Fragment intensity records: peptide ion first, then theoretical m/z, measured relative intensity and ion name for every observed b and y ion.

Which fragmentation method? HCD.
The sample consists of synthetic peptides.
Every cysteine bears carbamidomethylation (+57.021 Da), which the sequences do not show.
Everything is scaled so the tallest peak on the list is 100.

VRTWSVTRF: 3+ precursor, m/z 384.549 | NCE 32
[166.09,6] y1
[256.18,18] b2
[272.16,2] b4^2
[322.19,9] y2
[357.22,17] b3
[423.24,100] y3
[522.30,50] y4
[526.79,5] y8^2
[543.30,12] b4
[609.34,44] y5
[630.34,29] b5

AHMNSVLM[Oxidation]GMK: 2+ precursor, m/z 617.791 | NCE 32
[147.11,11] y1
[209.10,100] b2
[278.15,3] y2
[335.17,9] y3
[340.14,22] b3
[454.19,3] b4
[482.21,5] y4
[582.27,13] y10^2
[595.29,6] y5
[640.29,2] b6
[694.36,2] y6
[753.37,2] b7
[781.39,5] y7
[895.44,12] y8
[957.43,2] b9
[1026.48,21] y9

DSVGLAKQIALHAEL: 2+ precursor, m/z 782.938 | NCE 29
[132.10,2] y1
[203.07,7] b2
[302.13,7] b3
[332.18,3] y3
[359.16,30] b4
[469.24,51] y4
[472.24,14] b5
[492.28,6] b10^2
[511.80,2] y9^2
[543.28,12] b6
[547.32,3] y10^2
[548.82,2] b11^2
[582.32,15] y5
[603.86,13] y11^2
[617.35,86] b12^2
[632.37,22] y12^2
[652.87,78] b13^2
[653.36,48] y6
[671.37,3] b7
[681.91,12] y13^2
[717.39,100] b14^2
[725.42,16] y14^2
[766.45,9] y7
[799.43,10] b8
[894.50,9] y8
[912.51,12] b9
[983.55,17] b10
[1022.60,16] y9
[1093.64,20] y10
[1096.64,36] b11
[1206.72,2] y11
[1233.69,4] b12
[1263.74,9] y12